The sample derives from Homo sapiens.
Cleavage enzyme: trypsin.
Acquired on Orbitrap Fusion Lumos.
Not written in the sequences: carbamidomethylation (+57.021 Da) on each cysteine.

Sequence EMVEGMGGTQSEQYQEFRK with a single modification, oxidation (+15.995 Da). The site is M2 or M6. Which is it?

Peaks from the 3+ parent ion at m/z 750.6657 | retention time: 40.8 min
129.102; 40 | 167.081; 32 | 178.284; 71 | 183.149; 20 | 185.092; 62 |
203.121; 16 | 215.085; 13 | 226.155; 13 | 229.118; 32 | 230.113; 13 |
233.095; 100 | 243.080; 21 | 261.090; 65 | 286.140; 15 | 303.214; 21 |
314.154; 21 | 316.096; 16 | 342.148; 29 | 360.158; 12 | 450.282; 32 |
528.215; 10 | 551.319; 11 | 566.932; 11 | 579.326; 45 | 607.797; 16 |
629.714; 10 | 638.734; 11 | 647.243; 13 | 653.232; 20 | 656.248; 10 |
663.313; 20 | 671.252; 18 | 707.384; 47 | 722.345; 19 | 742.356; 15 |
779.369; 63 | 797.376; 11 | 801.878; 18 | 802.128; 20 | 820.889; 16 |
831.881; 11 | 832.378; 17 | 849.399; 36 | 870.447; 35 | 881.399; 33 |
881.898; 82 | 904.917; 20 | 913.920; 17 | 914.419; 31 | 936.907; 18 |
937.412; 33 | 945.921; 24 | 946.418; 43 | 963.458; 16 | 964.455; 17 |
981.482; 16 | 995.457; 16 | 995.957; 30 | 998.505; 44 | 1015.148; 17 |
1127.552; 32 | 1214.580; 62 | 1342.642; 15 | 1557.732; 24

Evidence: b2 at 261.090, y15(2+) at 881.399 and y16(2+) at 945.921. Fits M6. Does not fit M2. It is on M6, making the peptide EMVEGM[Oxidation]GGTQSEQYQEFRK.

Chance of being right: 99%
Identified fragments:
303.214 y2
450.282 y3
579.326 y4
707.384 y5
870.447 y6
998.505 y7
1127.552 y8
1214.580 y9
607.797 y9(2+)
1342.642 y10
722.345 y11(2+)
1557.732 y13
779.369 y13(2+)
881.399 y15(2+)
945.921 y16(2+)
995.457 y17(2+)
261.090 b2
360.158 b3
129.102 y1-H2O
981.482 y7-NH3
663.313 y10-NH3(2+)
849.399 y15-CH4SO(2+)
913.920 y16-CH4SO(2+)
936.907 y16-H2O(2+)
937.412 y16-NH3(2+)
963.458 y17-CH4SO(2+)
243.080 b2-H2O
342.148 b3-H2O
528.215 b5-H2O
233.095 a2
229.118 internal VE
230.113 internal TQ
286.140 internal VEG
914.419 y16-CH4SO(2+)+i
946.418 y16(2+)+i
995.957 y17(2+)+i